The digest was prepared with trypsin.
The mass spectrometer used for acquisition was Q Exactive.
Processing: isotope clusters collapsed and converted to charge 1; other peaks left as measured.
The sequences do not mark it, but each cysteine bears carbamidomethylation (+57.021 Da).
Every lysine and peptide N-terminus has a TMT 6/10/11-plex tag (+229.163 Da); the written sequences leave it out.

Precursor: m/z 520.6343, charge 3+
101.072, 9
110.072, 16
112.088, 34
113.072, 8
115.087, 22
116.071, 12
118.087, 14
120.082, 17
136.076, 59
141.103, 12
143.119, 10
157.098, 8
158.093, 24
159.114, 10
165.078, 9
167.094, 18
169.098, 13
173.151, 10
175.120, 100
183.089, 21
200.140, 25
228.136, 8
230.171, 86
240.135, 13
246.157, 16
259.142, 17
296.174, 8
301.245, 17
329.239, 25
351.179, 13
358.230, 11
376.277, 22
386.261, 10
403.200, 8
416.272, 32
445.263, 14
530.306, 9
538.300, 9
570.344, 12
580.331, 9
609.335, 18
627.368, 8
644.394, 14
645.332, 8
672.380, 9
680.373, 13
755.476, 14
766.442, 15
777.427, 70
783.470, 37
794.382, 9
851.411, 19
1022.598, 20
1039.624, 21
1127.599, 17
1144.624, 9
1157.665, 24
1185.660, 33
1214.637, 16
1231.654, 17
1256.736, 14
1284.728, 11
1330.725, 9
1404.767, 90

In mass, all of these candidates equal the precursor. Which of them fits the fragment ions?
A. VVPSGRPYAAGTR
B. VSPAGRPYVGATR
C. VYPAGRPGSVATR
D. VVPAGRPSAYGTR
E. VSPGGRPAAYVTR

E: VSPGGRPAAYVTR. Match counts for b and y ions: 4 for A, 6 for B, 4 for C, 4 for D and 15 for E.

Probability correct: 99%
Annotated peaks:
y1 175.120
y4 538.300
y5 609.335
y6 680.373
y7 777.427
y11 1144.624
y12 1231.654
b1 329.239
b2 416.272
b4 570.344
b5 627.368
b6 783.470
b9 1022.598
b10 1185.660
b11 1284.728
y1-NH3 158.093
y2-NH3 259.142
y11-NH3 1127.599
y12-NH3 1214.637
b6-NH3 766.442
a1 301.245
a6 755.476
a10 1157.665
a11 1256.736
internal PA-CO 141.103
internal PA 169.098
internal PAA 240.135
internal PAAY 403.200
Imm-R-NH3 112.088
Imm-Y 136.076
tag ion 230.171